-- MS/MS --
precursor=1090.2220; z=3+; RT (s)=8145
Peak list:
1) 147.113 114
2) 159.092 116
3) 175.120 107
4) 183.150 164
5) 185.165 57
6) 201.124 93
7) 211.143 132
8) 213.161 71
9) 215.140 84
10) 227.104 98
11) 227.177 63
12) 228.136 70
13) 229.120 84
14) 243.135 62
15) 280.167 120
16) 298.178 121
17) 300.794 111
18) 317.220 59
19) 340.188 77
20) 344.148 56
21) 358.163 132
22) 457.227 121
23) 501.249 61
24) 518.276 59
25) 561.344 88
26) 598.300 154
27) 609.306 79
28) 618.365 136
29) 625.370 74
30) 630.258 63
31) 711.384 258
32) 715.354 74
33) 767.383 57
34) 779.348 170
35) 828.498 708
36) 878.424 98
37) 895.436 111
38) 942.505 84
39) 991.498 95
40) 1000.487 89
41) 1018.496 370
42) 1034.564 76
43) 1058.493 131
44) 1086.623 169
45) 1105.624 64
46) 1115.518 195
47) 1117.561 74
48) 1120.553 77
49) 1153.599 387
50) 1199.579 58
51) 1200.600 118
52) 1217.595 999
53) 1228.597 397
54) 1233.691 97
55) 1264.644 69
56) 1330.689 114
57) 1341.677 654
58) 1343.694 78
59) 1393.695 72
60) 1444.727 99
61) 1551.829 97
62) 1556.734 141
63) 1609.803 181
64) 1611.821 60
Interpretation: DILSSHNQYGILPLSWNIPELVNM(ox)GQWK, firm
PTMs: oxidation on M24
Chemical formula: C149H226N38O43S
Theoretical neutral mass: 3267.6387 Da
Cleavages seen: 17 of 27
Protein: Complement C3 (C3, P01026)
Residues: 178-205
Organism: Rattus norvegicus
Observed mass: 3267.644 Da
Residues whose order the peaks leave open: D1-I2, L3-N7, P13-L14, S15-W16, N23-M24, G25-W27
Peak annotations:
y(10): 1217.595
b(12): 1341.677
b(11): 1228.597
y(10)-64: 1153.599
int(PLSWNI): 711.384
b(10): 1115.518
y(6): 779.348
int(LP-28): 183.150
int(PLSWN): 598.300
int(LP): 211.143
b(9): 1058.493
int(PLS): 298.178
int(PLS-18): 280.167
a(11): 1200.600
immonium W: 159.092
y(1): 147.113
y(11): 1330.689
b(8): 895.436
y(12): 1444.727
y(7): 878.424
int(PE): 227.104
b(14): 1551.829
y(8): 991.498
a(2): 201.124
int(EL-28): 215.140
b(2): 229.120
y(10)(2+): 609.306
int(IPE): 340.188
y(9): 1120.553
y(6)-64: 715.354
int(LV): 213.161
int(NI): 228.136
int(IL): 227.177
int(EL): 243.135
y(4)-17: 501.249
y(4): 518.276
y(10)-18: 1199.579
int(LV-28): 185.165
b(7): 767.383

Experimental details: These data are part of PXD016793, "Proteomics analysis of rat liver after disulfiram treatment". The material is from Rattus norvegicus. Sample conditions: strain: Sprague-Dawley; material: liver; treatment: disulfiram; dose: 100 mg/kg body weight; medium: standard diet; time: 12 weeks. The proteins had been digested by trypsin. Fragmentation by HCD; spectra measured on Q Exactive.